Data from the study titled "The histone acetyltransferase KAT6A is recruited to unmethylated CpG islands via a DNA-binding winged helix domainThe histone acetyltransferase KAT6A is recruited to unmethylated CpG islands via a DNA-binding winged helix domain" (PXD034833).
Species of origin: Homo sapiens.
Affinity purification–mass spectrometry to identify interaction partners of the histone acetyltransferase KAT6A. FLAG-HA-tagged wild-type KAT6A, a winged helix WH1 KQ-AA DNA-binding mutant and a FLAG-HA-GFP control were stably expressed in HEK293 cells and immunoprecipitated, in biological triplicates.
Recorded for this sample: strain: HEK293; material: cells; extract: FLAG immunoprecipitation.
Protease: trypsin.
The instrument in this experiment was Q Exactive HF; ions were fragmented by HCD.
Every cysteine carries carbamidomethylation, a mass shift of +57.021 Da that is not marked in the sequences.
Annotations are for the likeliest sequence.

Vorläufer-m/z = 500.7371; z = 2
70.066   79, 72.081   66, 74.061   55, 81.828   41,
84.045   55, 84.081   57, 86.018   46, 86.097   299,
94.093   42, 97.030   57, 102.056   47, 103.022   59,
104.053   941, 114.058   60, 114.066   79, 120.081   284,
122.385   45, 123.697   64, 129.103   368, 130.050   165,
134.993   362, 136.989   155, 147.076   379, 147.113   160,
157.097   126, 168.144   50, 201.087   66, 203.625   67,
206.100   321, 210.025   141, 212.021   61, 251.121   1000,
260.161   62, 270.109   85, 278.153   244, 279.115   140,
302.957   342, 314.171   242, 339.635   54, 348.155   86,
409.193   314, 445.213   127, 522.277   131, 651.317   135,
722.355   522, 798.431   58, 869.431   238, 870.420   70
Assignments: 84.045 (immonium E-H2O); 84.081 (immonium K-NH3); 86.097 (immonium L/I); 102.056 (immonium E); 104.053 (immonium M); 120.081 (immonium F); 129.103 (y1-H2O); 147.113 (y1); 201.087 (internal AE); 251.121 (a2); 278.153 (y2); 279.115 (b2); 314.171 (internal AEI); 348.155 (internal FAE); 409.193 (y3); 445.213 (internal AEIM); 522.277 (y4); 651.317 (y5); 722.355 (y6); 869.431 (y7)
Leading candidate: MFAEIMMK (0.99)
Calculated monoisotopic mass: 999.4592 Da
Precursor error: +0.5 ppm
Cleavages seen: 7 of 7
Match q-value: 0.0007
Protein match: U4/U6 small nuclear ribonucleoprotein Prp31 (PRPF31, Q8WWY3)